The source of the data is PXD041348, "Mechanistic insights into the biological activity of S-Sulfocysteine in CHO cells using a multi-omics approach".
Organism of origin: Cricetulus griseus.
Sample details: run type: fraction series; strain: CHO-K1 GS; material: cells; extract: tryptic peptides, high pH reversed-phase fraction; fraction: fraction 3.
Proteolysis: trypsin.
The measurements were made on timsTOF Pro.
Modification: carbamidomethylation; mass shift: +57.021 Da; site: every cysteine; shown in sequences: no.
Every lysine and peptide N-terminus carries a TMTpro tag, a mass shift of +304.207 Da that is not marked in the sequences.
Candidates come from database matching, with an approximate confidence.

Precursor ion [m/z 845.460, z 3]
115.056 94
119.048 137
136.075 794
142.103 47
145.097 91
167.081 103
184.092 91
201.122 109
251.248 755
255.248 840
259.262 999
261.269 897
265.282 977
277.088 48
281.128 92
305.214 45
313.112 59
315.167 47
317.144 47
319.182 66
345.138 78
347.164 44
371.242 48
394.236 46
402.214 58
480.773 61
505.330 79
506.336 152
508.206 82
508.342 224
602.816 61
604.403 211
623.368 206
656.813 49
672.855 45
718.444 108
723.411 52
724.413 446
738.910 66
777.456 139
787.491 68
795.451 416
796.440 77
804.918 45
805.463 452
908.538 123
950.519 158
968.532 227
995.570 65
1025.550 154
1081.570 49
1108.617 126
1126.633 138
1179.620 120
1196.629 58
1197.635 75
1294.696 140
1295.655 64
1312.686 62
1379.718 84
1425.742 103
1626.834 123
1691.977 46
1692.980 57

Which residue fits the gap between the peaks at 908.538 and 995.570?
That is a gap of 87.032, so it matches serine (S) (residue mass 87.032).

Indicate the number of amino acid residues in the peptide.
A total of 19 residues.

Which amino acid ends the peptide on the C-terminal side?
Lysine, written K.

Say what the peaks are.
| m/z | ion |
|---|---|
| 136.08 | immonium Y |
| 305.21 | cleaved tag |
| 315.17 | internal INS |
| 345.14 | internal GTAD |
| 505.33 | b2 |
| 508.34 | y2 |
| 604.40 | b3 |
| 623.37 | y3 |
| 718.44 | b4 |
| 724.41 | y4 |
| 777.46 | y5-H2O |
| 795.45 | y5 |
| 805.46 | b5 |
| 908.54 | y6 |
| 950.52 | b6-H2O |
| 968.53 | b6 |
| 995.57 | y7 |
| 1025.55 | b7 |
| 1108.62 | b8-H2O |
| 1179.62 | b9-H2O |
| 1197.64 | b9 |
| 1295.66 | b10-NH3 |
| 1312.69 | b10 |
| 1425.74 | b11 |
| 1626.83 | b13 |

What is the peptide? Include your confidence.
SLVNSYGTADINSLATDGK [99%]

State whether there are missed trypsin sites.
Missed cleavages: none.

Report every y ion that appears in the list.
y2, y3, y4, y5, y6 and y7.